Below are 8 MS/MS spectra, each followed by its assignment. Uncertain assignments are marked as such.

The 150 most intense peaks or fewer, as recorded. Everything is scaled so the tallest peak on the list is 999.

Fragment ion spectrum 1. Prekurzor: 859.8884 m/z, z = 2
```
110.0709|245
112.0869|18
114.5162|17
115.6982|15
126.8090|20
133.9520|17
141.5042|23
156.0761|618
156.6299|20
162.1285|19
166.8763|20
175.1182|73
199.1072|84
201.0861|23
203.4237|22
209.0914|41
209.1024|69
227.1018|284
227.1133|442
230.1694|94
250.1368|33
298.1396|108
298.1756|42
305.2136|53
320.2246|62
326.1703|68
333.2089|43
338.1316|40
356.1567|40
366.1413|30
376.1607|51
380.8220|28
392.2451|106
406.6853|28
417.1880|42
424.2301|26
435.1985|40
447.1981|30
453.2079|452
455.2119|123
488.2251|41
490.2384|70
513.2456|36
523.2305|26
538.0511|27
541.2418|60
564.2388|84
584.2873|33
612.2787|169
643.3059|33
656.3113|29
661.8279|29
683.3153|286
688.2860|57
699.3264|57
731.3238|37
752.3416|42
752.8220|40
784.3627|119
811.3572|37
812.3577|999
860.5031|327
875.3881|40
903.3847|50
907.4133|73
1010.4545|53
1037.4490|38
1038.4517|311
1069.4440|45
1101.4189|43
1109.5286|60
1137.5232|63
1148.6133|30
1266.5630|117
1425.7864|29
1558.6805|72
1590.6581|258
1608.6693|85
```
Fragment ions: 812.3577: b(5), 156.0761: y(1), 453.2079: y(4), 227.1133: y(2), 1038.4517: b(7), 683.3153: b(4), 227.1018: int. EP, 110.0709: Imm-H, 612.2787: b(3), 455.2119: int. EPEV, 784.3627: a(5), 1266.5630: b(9), 298.1396: int. AEP, 392.2451: b(1), 199.1072: int. EP-CO, 564.2388: y(5)-H2O, 907.4133: y(8), 209.1024: y(2)-H2O, 326.1703: int. PEV, 1137.5232: b(8), 541.2418: b(2), 1109.5286: a(8), 305.2136: whole tag, 1010.4545: a(7), 209.0914: int. EP-H2O, 356.1567: y(3), 435.1985: y(4)-H2O, 513.2456: a(2), 584.2873: a(3), 523.2305: b(2)-H2O, 201.0861: int. AE
Match: [+304.2071]-SC[+45.9877]AAEPEVEPEAH
Estimated probability: 90%
Alternatives: none close

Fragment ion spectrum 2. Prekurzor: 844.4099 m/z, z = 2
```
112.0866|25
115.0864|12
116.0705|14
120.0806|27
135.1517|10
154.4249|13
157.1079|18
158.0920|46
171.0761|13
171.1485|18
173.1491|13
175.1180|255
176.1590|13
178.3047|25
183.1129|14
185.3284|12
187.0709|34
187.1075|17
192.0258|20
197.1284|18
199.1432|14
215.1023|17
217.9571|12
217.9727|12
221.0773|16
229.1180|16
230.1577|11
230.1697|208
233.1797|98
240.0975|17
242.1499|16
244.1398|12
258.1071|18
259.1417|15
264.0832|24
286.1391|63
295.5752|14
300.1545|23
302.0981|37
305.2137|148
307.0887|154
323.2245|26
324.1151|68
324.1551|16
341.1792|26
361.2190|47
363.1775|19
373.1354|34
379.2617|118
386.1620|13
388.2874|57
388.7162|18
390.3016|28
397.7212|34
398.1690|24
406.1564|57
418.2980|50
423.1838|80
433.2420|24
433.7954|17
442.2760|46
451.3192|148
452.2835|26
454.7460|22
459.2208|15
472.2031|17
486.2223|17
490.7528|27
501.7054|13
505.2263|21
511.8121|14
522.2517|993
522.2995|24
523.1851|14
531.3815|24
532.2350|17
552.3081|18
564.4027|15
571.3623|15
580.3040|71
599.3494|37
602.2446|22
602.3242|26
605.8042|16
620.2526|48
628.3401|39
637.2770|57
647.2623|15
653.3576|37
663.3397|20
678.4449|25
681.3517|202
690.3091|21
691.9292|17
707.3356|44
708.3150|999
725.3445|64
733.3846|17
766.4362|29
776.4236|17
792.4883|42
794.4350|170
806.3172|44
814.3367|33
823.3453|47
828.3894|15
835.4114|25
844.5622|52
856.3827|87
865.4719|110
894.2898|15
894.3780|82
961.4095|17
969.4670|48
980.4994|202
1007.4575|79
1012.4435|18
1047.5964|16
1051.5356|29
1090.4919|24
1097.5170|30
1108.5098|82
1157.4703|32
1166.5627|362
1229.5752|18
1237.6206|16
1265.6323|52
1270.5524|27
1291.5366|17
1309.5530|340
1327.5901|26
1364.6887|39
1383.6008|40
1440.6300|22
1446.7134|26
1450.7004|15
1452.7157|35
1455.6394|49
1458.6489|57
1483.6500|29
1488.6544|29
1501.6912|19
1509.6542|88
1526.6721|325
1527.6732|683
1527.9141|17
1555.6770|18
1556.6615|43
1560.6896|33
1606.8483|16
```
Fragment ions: 708.3150: y(6), 522.2517: y(4), 1166.5627: b(8), 1309.5530: y(11)-NH3, 175.1180: y(1), 681.3517: b(3), 980.4994: b(6), 794.4350: b(4), 307.0887: y(2)-NH3, 305.2137: whole tag, 865.4719: b(5), 894.3780: y(8), 1108.5098: y(10), 423.1838: y(3), 1007.4575: y(9), 580.3040: b(2), 324.1151: y(2), 286.1391: int. ADV, 406.1564: y(3)-NH3, 637.2770: y(5), 1265.6323: b(9), 620.2526: y(5)-NH3, 823.3453: y(7), 158.0920: y(1)-NH3, 806.3172: y(7)-NH3, 1364.6887: b(10), 302.0981: int. DAD, 653.3576: a(3), 373.1354: int. ADAD, 187.0709: int. AD, 1051.5356: b(7), 766.4362: a(4), 112.0866: Imm-R-NH3, 1090.4919: y(10)-H2O, 300.1545: int. LAD, 690.3091: y(6)-H2O, 505.2263: y(4)-NH3, 663.3397: b(3)-H2O, 171.1485: int. VV-CO, 157.1079: y(1)-H2O, 552.3081: a(2), 258.1071: int. ADA, 215.1023: int. DV, 776.4236: b(4)-H2O, 187.1075: int. DV-CO, 199.1432: int. VV, 135.1517: reporter
Match: [+304.2071]-GW[+31.9898]TLADADVVC[+45.9877]R
Estimated probability: 40%
Alternatives: none close

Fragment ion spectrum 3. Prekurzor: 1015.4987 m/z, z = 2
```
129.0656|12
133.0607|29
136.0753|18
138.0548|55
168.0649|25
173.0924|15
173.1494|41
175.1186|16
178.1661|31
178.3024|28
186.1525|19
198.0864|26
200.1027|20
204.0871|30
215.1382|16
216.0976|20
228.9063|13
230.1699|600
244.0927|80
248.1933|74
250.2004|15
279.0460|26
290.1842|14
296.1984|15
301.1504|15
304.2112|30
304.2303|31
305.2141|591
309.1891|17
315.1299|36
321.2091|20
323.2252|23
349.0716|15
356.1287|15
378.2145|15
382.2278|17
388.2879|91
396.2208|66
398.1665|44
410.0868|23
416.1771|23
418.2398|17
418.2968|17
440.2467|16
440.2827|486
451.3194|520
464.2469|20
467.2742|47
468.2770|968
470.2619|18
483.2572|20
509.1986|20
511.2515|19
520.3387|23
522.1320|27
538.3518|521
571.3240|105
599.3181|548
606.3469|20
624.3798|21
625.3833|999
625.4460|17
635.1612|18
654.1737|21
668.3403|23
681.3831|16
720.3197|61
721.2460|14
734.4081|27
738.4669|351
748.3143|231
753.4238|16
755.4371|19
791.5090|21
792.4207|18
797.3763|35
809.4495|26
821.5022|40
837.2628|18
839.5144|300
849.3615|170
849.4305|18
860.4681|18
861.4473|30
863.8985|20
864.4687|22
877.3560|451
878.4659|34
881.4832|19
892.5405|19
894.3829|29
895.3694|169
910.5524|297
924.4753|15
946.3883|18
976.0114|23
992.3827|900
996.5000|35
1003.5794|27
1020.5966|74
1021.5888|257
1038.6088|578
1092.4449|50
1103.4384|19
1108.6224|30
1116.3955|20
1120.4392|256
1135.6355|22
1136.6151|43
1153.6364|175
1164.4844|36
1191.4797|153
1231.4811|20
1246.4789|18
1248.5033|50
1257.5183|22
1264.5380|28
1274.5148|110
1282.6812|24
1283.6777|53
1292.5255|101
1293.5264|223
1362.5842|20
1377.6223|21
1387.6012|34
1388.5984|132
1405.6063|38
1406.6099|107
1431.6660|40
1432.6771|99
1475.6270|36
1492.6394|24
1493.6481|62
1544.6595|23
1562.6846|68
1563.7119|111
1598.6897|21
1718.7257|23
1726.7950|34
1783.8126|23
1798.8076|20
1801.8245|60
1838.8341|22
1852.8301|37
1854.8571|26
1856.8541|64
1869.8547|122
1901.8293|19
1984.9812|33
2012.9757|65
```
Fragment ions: 625.3833: y(3), 468.2770: b(1), 992.3827: b(5), 305.2141: whole tag, 1038.6088: y(7), 599.3181: b(2), 538.3518: y(2), 451.3194: y(1), 440.2827: a(1), 877.3560: b(4), 738.4669: y(4), 839.5144: y(5), 910.5524: y(6), 1021.5888: y(7)-NH3, 1120.4392: b(6), 748.3143: b(3), 1153.6364: y(8), 849.3615: a(4), 1191.4797: b(7), 1274.5148: b(8)-H2O, 571.3240: a(2), 1292.5255: b(8), 244.0927: int. N[+0.9840]Q, 1020.5966: y(7)-H2O, 720.3197: a(3), 1092.4449: a(6), 1136.6151: y(8)-NH3, 1431.6660: y(10), 821.5022: y(5)-H2O, 1405.6063: b(9), 1475.6270: b(10)-NH3, 315.1299: int. N[+0.9840]QA, 1387.6012: b(9)-H2O, 1264.5380: a(8), 522.1320: int. C[+45.9877]EN[+0.9840]Q, 279.0460: int. C[+45.9877]E, 1282.6812: y(9), 1492.6394: b(10), 520.3387: y(2)-H2O, 410.0868: int. MC[+45.9877]E, 416.1771: int. N[+0.9840]QAT, 1135.6355: y(8)-H2O, 1377.6223: a(9), 216.0976: int. N[+0.9840]Q-CO, 200.1027: int. QA, 892.5405: y(6)-H2O, 136.0753: Imm-Y, 215.1382: int. TI, 173.0924: int. AT, 301.1504: int. QAT
Match: [+304.2071]-YMC[+45.9877]EN[+0.9840]QATISSK[+304.2071]
Estimated probability: 90%
Alternatives: none close

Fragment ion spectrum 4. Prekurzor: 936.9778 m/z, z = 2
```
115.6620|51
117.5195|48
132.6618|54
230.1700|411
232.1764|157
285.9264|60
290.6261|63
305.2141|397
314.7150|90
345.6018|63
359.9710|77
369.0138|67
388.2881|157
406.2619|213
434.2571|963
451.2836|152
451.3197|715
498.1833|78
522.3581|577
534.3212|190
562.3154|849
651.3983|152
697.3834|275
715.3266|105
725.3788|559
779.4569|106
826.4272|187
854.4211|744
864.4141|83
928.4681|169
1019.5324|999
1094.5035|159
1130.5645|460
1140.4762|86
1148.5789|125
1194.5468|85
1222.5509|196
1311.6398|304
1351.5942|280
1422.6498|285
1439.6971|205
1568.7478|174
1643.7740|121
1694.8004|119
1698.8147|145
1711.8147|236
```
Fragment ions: 1019.5324: y(6), 434.2571: b(1), 562.3154: b(2), 854.4211: b(4), 451.3197: y(1), 522.3581: y(2), 725.3788: b(3), 1130.5645: y(7)-H2O, 305.2141: whole tag, 1311.6398: y(8), 1351.5942: b(8), 697.3834: a(3), 406.2619: a(1), 1439.6971: y(9), 1222.5509: b(7), 534.3212: a(2), 826.4272: a(4), 928.4681: precursor-NH3(2+), 1094.5035: b(6), 651.3983: y(3), 1148.5789: y(7), 779.4569: y(4), 498.1833: int. EE[Dehydrated]EQ
Match: [TMTpro]-EQYEE[Dehydrated]EQEAK[TMTpro]
Estimated probability: 45%
Alternatives: [TMTpro]-EQYEEE[Dehydrated]QEAK[TMTpro] [45%]
Too few site-determining ions to place the modification firmly.

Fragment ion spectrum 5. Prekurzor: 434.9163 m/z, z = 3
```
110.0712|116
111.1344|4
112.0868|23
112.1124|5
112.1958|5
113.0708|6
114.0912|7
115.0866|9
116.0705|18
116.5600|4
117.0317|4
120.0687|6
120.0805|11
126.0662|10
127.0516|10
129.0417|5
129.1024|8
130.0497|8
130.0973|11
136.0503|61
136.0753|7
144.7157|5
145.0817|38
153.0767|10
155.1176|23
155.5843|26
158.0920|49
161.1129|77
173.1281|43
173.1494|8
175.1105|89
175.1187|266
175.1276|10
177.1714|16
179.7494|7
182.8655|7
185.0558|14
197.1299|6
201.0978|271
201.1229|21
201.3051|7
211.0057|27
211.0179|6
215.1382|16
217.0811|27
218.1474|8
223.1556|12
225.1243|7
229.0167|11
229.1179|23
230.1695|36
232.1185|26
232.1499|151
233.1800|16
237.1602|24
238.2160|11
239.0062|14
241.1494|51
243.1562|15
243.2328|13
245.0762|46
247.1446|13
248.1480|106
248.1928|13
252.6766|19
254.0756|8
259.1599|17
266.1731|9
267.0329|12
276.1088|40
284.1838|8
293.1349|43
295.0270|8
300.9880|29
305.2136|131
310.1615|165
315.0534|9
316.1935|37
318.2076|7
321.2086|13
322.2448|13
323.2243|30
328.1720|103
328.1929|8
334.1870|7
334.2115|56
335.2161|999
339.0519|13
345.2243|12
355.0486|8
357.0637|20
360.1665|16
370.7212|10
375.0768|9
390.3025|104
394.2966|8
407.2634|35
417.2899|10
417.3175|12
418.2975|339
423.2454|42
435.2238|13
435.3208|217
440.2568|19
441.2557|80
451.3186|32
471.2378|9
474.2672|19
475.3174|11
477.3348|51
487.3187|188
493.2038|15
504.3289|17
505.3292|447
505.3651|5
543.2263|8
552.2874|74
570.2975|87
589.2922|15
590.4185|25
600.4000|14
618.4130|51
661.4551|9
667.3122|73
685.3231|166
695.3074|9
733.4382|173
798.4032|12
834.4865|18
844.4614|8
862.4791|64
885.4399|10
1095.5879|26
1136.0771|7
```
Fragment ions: 505.3292: b(2), 418.2975: b(1), 175.1187: y(1), 487.3187: b(2)-H2O, 733.4382: b(4), 685.3231: y(5), 310.1615: y(2)-H2O, 305.2136: whole tag, 110.0712: Imm-H, 390.3025: a(1), 328.1720: y(2), 570.2975: y(4), 441.2557: y(3), 552.2874: y(4)-H2O, 667.3122: y(5)-H2O, 862.4791: b(5), 477.3348: a(2), 618.4130: b(3), 158.0920: y(1)-NH3, 245.0762: int. DE, 173.1281: int. SL-CO, 423.2454: y(3)-H2O, 217.0811: int. DE-CO, 590.4185: a(3), 229.1179: int. LD, 112.0868: Imm-R-NH3, 201.1229: int. SL, 834.4865: a(5), 600.4000: b(3)-H2O, 798.4032: y(6), 885.4399: y(7)
Match: [TMTpro]-LSLDELH[Oxidation]R
Estimated probability: 90%
Alternatives: none close
Share of listed intensity explained: 47%
Order not fixed by the main ion series: none

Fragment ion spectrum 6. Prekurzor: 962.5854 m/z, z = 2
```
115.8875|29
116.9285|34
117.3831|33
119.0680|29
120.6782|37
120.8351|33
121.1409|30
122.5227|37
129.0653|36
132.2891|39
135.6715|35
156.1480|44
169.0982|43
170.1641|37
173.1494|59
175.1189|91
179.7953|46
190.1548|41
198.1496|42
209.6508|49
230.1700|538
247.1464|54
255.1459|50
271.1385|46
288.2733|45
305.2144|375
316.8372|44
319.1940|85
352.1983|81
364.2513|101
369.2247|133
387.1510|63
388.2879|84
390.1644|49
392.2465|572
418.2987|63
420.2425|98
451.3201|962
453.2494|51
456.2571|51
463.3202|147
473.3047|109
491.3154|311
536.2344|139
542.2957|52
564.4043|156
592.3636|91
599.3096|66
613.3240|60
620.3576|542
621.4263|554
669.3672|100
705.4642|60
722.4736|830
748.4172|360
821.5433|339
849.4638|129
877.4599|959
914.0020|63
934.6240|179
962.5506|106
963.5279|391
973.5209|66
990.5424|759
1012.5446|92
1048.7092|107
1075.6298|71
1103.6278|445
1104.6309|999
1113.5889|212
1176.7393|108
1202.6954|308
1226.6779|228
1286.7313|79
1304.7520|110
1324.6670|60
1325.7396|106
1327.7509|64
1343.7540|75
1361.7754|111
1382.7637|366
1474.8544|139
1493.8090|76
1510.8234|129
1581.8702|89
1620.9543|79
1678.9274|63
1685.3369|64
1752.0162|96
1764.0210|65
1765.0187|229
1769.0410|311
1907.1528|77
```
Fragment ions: 451.3201: y(1), 877.4599: b(5), 722.4736: y(4), 990.5424: b(6), 392.2465: b(1), 621.4263: y(3), 620.3576: b(3), 1103.6278: b(7), 305.2144: whole tag, 748.4172: b(4), 821.5433: y(5), 491.3154: b(2), 1202.6954: b(8), 934.6240: y(6), 564.4043: y(2), 463.3202: a(2), 849.4638: a(5), 473.3047: b(2)-H2O, 962.5506: a(6), 364.2513: a(1), 592.3636: a(3), 1075.6298: a(7), 973.5209: b(6)-NH3, 387.1510: int. EQE
Match: [TMTpro]-SVEQEILVTGIK[TMTpro]
Estimated probability: 99%
Alternatives: none close
Share of listed intensity explained: 54%
Order not fixed by the main ion series: none

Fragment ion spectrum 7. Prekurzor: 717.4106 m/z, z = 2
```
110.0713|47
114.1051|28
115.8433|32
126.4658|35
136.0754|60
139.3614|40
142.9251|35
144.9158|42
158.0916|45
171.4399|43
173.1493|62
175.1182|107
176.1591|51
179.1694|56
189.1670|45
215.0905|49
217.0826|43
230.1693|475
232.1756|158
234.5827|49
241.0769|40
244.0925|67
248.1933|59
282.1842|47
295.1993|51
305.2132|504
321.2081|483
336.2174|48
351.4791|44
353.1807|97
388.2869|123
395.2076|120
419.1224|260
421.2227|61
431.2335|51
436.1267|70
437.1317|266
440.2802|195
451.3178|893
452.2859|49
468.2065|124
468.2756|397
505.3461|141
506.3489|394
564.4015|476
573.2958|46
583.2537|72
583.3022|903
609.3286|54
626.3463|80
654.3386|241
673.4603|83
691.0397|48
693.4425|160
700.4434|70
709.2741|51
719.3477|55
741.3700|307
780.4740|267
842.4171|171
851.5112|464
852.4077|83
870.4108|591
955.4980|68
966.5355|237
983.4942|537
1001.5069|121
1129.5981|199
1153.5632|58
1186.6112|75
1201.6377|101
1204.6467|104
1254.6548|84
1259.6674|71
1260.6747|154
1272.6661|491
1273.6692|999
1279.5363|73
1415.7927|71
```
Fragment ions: 583.3022: b(2), 451.3178: y(1), 870.4108: b(5), 983.4942: b(6), 305.2132: whole tag, 564.4015: y(2), 851.5112: y(5), 468.2756: b(1), 741.3700: b(4), 780.4740: y(4), 654.3386: b(3), 966.5355: y(6), 440.2802: a(1), 842.4171: a(5), 693.4425: y(3), 852.4077: b(5)-H2O, 626.3463: a(3), 955.4980: a(6), 136.0754: Imm-Y, 217.0826: int. SE
Match: [TMTpro]-YDASELK[TMTpro]
Estimated probability: 99%
Alternatives: none close
Share of listed intensity explained: 49%
Order not fixed by the main ion series: none

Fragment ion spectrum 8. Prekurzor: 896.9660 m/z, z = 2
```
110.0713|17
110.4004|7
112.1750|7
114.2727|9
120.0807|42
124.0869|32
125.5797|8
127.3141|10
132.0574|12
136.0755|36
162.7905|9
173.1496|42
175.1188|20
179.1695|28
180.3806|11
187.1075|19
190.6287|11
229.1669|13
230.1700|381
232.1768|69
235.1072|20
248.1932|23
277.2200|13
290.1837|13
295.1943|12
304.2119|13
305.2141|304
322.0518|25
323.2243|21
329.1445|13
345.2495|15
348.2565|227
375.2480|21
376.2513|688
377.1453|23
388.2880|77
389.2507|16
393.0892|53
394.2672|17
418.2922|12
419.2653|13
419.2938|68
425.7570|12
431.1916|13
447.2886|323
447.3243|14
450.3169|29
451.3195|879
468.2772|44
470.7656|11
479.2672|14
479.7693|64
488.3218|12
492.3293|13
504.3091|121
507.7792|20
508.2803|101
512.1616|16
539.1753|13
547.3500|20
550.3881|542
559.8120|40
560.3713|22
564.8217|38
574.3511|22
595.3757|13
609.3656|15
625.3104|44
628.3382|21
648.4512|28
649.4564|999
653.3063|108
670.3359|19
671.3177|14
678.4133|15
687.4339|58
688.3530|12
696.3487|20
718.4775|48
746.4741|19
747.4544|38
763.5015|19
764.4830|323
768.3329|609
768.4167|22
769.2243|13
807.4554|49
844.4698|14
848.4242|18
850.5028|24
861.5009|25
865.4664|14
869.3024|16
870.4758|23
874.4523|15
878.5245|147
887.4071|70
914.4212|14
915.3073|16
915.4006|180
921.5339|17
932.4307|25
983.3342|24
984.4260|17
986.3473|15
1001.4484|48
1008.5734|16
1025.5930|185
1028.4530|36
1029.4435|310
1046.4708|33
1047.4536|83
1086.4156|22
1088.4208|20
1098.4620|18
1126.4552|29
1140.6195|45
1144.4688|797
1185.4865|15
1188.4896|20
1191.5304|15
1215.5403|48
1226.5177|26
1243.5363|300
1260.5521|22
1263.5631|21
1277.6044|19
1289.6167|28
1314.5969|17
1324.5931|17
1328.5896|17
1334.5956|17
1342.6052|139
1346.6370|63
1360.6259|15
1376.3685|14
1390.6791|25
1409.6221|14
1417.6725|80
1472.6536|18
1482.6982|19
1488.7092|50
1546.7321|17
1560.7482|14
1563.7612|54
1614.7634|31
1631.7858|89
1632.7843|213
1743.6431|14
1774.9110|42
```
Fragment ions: 649.4564: y(3), 451.3195: y(1), 1144.4688: b(8), 376.2513: b(1), 768.3329: b(5), 550.3881: y(2), 447.2886: b(2), 764.4830: y(4), 1029.4435: b(7), 305.2141: whole tag, 1243.5363: b(9), 348.2565: a(1), 1025.5930: y(6), 915.4006: b(6), 878.5245: y(5), 1342.6052: b(10), 504.3091: b(3), 653.3063: b(4), 1417.6725: y(10), 887.4071: a(6), 419.2938: a(2), 1346.6370: y(9), 393.0892: int. AGC[+45.9877]D, 1215.5403: a(9), 1001.4484: a(7), 1140.6195: y(7), 625.3104: a(4), 120.0807: Imm-F, 747.4544: y(4)-NH3, 1126.4552: b(8)-H2O, 1289.6167: y(8), 1226.5177: b(9)-NH3, 322.0518: int. GC[+45.9877]D, 861.5009: y(5)-NH3, 377.1453: int. DFN, 746.4741: y(4)-H2O, 1324.5931: b(10)-H2O, 1008.5734: y(6)-NH3, 329.1445: int. NN[+0.9840]V
Match: [+304.2071]-AAGC[+45.9877]DFNN[+0.9840]VVK[+304.2071]
Estimated probability: 90%
Alternatives: none close

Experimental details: Organism: Mus musculus. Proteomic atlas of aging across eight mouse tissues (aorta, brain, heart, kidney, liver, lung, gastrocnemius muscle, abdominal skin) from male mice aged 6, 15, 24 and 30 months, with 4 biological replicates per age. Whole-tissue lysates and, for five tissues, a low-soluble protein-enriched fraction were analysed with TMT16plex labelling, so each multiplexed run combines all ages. The sample was digested using trypsin. Which instrument? Orbitrap Fusion Lumos.